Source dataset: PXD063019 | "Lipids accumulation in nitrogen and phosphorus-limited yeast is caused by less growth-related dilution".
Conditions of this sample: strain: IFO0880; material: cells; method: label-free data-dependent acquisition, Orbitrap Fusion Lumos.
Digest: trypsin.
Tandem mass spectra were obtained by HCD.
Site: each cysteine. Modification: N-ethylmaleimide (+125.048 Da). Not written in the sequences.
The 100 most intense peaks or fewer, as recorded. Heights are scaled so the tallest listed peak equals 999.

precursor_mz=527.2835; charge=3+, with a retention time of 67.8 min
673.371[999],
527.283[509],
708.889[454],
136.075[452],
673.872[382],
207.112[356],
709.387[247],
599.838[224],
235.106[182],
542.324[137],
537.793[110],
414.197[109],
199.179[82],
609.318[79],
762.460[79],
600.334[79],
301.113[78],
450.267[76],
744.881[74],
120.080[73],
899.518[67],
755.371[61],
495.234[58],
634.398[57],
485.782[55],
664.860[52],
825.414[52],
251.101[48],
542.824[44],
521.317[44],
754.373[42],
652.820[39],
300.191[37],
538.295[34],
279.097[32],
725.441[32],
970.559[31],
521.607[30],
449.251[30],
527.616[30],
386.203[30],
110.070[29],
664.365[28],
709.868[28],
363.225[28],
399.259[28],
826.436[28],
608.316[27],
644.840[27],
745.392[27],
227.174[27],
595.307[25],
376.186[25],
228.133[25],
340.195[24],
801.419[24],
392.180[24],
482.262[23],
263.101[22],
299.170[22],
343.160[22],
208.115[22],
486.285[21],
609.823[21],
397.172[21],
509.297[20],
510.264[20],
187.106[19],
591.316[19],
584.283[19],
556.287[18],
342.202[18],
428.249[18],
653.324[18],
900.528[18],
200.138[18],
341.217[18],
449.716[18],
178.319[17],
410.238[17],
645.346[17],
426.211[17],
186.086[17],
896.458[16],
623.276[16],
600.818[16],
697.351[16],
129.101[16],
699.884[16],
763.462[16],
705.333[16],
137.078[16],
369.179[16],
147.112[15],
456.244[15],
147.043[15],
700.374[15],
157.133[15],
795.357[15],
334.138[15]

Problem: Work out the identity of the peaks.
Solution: 147.112: y1 +K, 521.317: y4 +AFR, 634.398: y5 +L, 762.460: y6 +Q, 899.518: y7 +H, 450.267: y7(2+), 970.559: y8 +A, 485.782: y8(2+), 542.324: y9(2+) +L, 599.838: y10(2+) +D, 673.371: y11(2+) +F, 449.251: y11(3+), 708.889: y12(2+) +A, 235.106: b2 +YA, 129.101: y1-H2O, 664.365: y11-H2O(2+), 664.860: y11-NH3(2+), 699.884: y12-H2O(2+), 700.374: y12-NH3(2+), 207.112: a2, 521.607: p-NH3(3+), 527.283: p(3+), 263.101: internal FD, 334.138: internal AFD, 376.186: internal FDL, 110.070: immonium H, 120.080: immonium F, 136.075: immonium Y, 137.078: immonium Y isotope, 208.115: a2 isotope, 486.285: y8(2+) isotope, 527.616: p(3+) isotope, 542.824: y9(2+) isotope, 600.334: y10(2+) isotope, 673.872: y11(2+) isotope, 709.387: y12(2+) isotope, 763.462: y6 isotope, 900.528: y7 isotope

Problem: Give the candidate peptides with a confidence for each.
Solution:
  YAFDLAHQLAFRK (99%)